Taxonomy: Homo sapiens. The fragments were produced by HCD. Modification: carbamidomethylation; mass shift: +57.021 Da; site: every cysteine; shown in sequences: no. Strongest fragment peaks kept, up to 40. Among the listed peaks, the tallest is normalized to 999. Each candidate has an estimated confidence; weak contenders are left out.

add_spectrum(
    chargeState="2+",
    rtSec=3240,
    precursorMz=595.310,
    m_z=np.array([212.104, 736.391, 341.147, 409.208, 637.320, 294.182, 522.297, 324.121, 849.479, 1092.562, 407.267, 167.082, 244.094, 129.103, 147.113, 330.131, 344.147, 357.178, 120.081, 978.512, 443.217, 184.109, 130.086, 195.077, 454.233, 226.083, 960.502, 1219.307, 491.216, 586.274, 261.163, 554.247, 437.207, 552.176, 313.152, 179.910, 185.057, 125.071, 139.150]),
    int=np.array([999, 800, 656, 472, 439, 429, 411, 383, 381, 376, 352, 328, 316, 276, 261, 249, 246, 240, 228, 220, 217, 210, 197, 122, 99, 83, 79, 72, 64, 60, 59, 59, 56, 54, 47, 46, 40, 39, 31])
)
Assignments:
212.104: b2
736.391: y6
341.147: b3
637.320: y5
294.182: y2
522.297: y4
324.121: b3-NH3
849.479: y7
1092.562: y9
407.267: y3
244.094: int NE
129.103: y1-H2O
147.113: y1
330.131: int VDD
344.147: int DDL
357.178: int NEL
120.081: imm F
978.512: y8
443.217: int LVDD
184.109: a2
130.086: y1-NH3
195.077: b2-NH3
454.233: b4
226.083: int NE-H2O
960.502: y8-H2O
491.216: int DDLF
261.163: int LF
437.207: b4-NH3
313.152: a3
Call: PNELVDDLFK
Certainty: confident
Not ruled out: nothing close
Elemental formula: C54H84N12O18 | Calculated monoisotopic mass: 1188.6027 Da | Intensity explained: 88% | Backbone bonds with an ion: 9 of 9 | Protein: NSFL1 cofactor p47 (NSFL1C, Q9UNZ2) | Measured neutral mass: 1188.605 Da | Stretches of unproven order: none